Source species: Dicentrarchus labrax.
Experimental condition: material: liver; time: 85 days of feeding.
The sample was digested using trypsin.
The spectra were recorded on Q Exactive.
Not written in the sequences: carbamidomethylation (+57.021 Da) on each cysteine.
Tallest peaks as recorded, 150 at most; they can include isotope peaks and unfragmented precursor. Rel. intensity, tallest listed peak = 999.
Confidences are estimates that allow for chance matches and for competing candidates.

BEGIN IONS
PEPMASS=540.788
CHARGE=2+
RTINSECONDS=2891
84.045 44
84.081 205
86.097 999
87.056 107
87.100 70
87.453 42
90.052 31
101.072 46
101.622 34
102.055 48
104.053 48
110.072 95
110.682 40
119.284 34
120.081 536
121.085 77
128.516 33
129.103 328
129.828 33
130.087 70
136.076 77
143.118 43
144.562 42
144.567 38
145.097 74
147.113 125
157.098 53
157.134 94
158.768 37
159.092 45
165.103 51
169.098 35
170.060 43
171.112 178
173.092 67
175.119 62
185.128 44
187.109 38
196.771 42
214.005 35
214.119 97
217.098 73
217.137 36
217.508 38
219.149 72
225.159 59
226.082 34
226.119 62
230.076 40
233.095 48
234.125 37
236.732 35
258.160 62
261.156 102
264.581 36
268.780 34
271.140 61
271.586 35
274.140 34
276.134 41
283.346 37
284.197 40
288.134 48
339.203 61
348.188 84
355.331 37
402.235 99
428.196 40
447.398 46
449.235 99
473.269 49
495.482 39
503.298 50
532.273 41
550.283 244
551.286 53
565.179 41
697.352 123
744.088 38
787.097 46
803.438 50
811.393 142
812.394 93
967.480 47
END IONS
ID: LGVNFTTSNK
Conf.: 99%
Mods: none
Molecular formula: C47H77N13O16
Bonds covered: 9 of 9
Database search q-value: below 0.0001
Protein's organism: Dicentrarchus labrax
Precursor neutral mass: 1079.561 Da
Order not fixed by the main ion series: none
What each peak is:
ion	m/z
y(1)	147.11
y(2)	261.16
y(3)	348.19
y(4)	449.24
y(5)	550.28
y(6)	697.35
y(7)	811.39
y(9)	967.48
b(2)	171.11
y(1)-H2O	129.10
y(1)-NH3	130.09
a(2)	143.12
p-NH3++	532.27
GV internal	157.10
VN internal	214.12
GVN internal	271.14
immonium K-NH3	84.08
immonium L/I	86.10
immonium N	87.06
immonium F	120.08
immonium L/I iso1	87.10
immonium F iso1	121.09
y(5) iso1	551.29
y(7) iso1	812.39